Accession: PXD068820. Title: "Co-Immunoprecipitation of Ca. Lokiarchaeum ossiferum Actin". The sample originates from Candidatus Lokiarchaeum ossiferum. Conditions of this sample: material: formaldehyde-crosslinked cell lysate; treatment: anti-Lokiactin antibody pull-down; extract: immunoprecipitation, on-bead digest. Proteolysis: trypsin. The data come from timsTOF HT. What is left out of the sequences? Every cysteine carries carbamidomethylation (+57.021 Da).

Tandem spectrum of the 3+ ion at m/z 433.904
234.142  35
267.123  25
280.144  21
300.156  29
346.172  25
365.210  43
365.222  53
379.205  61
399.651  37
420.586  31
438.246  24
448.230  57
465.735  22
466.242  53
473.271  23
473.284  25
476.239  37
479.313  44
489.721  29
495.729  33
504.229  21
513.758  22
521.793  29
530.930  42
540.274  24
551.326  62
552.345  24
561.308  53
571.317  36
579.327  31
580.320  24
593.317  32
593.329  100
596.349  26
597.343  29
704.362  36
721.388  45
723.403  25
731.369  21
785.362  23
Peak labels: y3 365.22 | y5 593.33 | y6 721.39 | b4 379.21 | b5 466.24 | b6 579.33 | y6-NH3 704.36 | b5-H2O 448.23 | b6-H2O 561.31 | a5 438.25 | int(DLA) 300.16
Best hit: AGHISLQDLAFK
Certainty: 90%
Close rivals: none
Bonds covered: 5 of 11 | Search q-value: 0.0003 | Species: Candidatus Lokiarchaeum | Measured neutral mass: 1298.690 Da